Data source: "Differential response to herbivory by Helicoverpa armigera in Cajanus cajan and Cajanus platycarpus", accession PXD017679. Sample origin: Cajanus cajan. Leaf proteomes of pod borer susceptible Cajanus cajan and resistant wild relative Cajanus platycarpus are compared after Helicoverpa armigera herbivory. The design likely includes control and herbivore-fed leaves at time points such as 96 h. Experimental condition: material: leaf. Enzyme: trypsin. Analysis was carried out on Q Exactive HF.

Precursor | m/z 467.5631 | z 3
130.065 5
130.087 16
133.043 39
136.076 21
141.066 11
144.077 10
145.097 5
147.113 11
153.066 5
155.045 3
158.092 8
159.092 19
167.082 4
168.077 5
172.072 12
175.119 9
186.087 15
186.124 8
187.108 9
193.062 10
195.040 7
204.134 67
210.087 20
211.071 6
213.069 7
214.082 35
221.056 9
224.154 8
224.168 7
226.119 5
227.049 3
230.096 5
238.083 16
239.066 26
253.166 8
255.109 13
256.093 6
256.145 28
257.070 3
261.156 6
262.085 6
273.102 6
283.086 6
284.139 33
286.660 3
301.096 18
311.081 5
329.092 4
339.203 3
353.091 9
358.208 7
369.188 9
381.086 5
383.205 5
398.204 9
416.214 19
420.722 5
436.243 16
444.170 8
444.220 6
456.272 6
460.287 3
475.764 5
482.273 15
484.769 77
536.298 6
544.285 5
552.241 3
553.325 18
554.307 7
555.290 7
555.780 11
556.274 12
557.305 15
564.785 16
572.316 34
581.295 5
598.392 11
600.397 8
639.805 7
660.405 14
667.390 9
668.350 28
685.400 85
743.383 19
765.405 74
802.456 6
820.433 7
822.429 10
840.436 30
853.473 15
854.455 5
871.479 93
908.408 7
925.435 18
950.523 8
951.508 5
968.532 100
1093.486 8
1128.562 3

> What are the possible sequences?
* NGTC(cam)PWLRPDGK | 0.99

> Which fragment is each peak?
130.087 → y1-NH3
133.043 → immonium C(cam)
144.077 → a2
147.113 → y1
155.045 → b2-NH3
159.092 → immonium W
172.072 → b2
186.124 → y2-H2O
187.108 → y2-NH3
204.134 → y2
255.109 → b3-H2O
256.093 → b3-NH3
256.145 → internal PW-CO
262.085 → internal TC(cam)
284.139 → internal PW
286.660 → y5 2+
369.188 → internal RPD
398.204 → y4-H2O
416.214 → y4
436.243 → y7 2+
444.170 → internal C(cam)PW
456.272 → internal WLR
475.764 → y8-H2O 2+
482.273 → internal LRPD
484.769 → y8 2+
553.325 → internal PWLR
554.307 → y5-H2O
555.290 → y5-NH3
555.780 → y9-H2O 2+
556.274 → y9-NH3 2+
564.785 → y9 2+
572.316 → y5
667.390 → y6-H2O
685.400 → y6
765.405 → internal PWLRPD
853.473 → y7-H2O
854.455 → y7-NH3
871.479 → y7
950.523 → y8-H2O
951.508 → y8-NH3
968.532 → y8
1128.562 → y9

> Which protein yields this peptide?
S-adenosylmethionine synthase (H6UJ33), residues 160 to 171; number of other genes with the same peptide: 2.

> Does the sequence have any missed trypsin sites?
It has none.

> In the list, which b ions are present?
b2.